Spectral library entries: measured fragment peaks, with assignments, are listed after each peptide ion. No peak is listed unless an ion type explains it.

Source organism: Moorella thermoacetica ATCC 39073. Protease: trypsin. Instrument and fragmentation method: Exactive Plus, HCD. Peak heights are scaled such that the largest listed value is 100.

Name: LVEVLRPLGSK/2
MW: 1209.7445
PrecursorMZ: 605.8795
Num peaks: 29
84.045 12 imm(E-H2O)
84.081 21 imm(K-NH3)
86.097 100 imm(L/I)
102.055 6 imm(E)
112.087 3 imm(R-NH3)
129.102 31 y1-H2O
130.086 8 y1-NH3
143.118 31 LG-CO internal
147.113 12 y1
171.113 10 LG internal
185.165 69 a2
201.123 8 VE-CO internal
213.160 28 b2
229.117 6 VE internal
234.144 4 y2
242.150 2 y5-H2O²⁺
291.166 4 y3
342.202 12 b3
435.282 4 y8²⁺
490.800 3 y9-H2O²⁺
499.803 13 y9²⁺
501.304 7 y5
549.338 13 y10²⁺
657.404 6 y6
710.460 3 b6
770.488 14 y7
869.558 12 y8
980.587 5 y9-H2O
998.599 42 y9
Certainty: 99%

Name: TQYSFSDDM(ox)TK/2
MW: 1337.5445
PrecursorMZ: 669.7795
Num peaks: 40
101.071 3 imm(Q)
120.080 7 imm(F)
129.102 4 y1-H2O
130.086 2 y1-NH3
136.076 10 imm(Y)
147.113 3 y1
202.118 7 a2
207.113 2 SF-CO internal
212.103 9 b2-H2O
213.087 3 b2-NH3
223.108 3 YS-CO internal
230.113 100 b2
230.150 2 y2-H2O
235.107 2 SF internal
248.160 5 y2
251.102 3 YS internal
331.197 7 y3-CH4SO
375.166 2 b3-H2O
393.176 8 b3
395.195 14 y3
446.224 9 y4-CH4SO
462.196 3 b4-H2O
480.209 2 b4
492.211 2 y4-H2O
510.222 13 y4
561.250 3 y5-CH4SO
610.252 3 b5-NH3
625.248 6 y5
648.282 10 y6-CH4SO
694.270 2 y6-H2O
712.281 19 y6
795.351 9 y7-CH4SO
859.347 13 y7
882.382 19 y8-CH4SO
928.370 3 y8-H2O
946.380 23 y8
1045.445 35 y9-CH4SO
1091.432 4 y9-H2O
1109.444 29 y9
1220.476 2 y10-NH3
Certainty: 99%

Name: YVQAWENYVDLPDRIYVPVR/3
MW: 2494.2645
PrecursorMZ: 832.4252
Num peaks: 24
175.118 45 y1
200.102 16 QA internal
235.142 100 a2
258.123 18 AW internal
263.137 33 b2
391.195 48 b3
451.779 25 y7²⁺
462.232 19 b4
509.293 54 y8²⁺
557.820 35 y9²⁺
614.361 90 y10²⁺
671.872 23 y11²⁺
721.409 22 y12²⁺
802.939 44 y13²⁺
859.960 45 y14²⁺
860.455 57 y14²⁺ 13C
902.552 17 y7
915.974 16 y15-NH3²⁺
924.481 59 y15²⁺
1017.522 81 y16²⁺
1053.040 62 y17²⁺
1097.605 15 y9-NH3
1108.556 39 y18-NH3²⁺
1117.067 29 y18²⁺
Certainty: 99%

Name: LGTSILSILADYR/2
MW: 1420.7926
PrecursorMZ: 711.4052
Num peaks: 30
136.075 15 imm(Y)
143.117 9 a2
157.132 6 LA-CO internal
159.075 5 GT internal
171.111 13 b2
173.127 10 SI-CO internal
175.118 28 y1
183.112 10 SI-H2O internal
185.127 8 LA internal
199.179 7 IL-CO internal
201.122 12 SI internal
227.174 7 IL internal
254.147 8 b3-H2O
272.158 12 b3
296.194 13 SIL-H2O internal
314.204 5 SIL internal
338.179 100 y2
341.179 34 b4-H2O
359.191 8 b4
453.204 7 y3
454.262 17 b5-H2O
524.238 14 y4
567.341 5 b6-H2O
637.325 30 y5
750.408 22 y6
837.439 81 y7
932.504 4 y8-H2O
950.523 89 y8
1063.605 19 y9
1150.636 16 y10
Certainty: 99%

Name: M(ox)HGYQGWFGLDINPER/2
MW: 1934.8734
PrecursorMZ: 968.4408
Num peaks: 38
136.076 21 imm(Y)
143.117 8 GL-CO internal
171.113 11 GL internal
175.119 51 y1
221.103 97 b2-CH4SO
257.106 12 a2
267.090 10 b2-H2O
278.124 26 b3-CH4SO
285.101 98 b2
342.122 35 b3
384.186 15 y3-NH3
401.212 53 y3
441.187 12 b4-CH4SO
477.190 22 a4
498.228 11 y4-NH3
505.186 22 b4
515.258 34 y4
569.244 18 b5-CH4SO
628.340 96 y5
633.242 24 b5
690.257 8 b6
743.366 27 y6
812.346 18 b7-CH4SO
856.451 11 y7
876.339 11 b7
894.922 25 y15²⁺
913.474 64 y8
936.446 37 precursor-CH4SO²⁺
959.420 16 b8-CH4SO
959.939 12 precursor-NH3²⁺
1060.540 59 y9
1246.619 26 y10
1303.641 89 y11
1414.673 26 y12-NH3
1431.698 38 y12
1594.767 32 y13
1634.756 8 y14-NH3
1651.786 100 y14
Certainty: 99%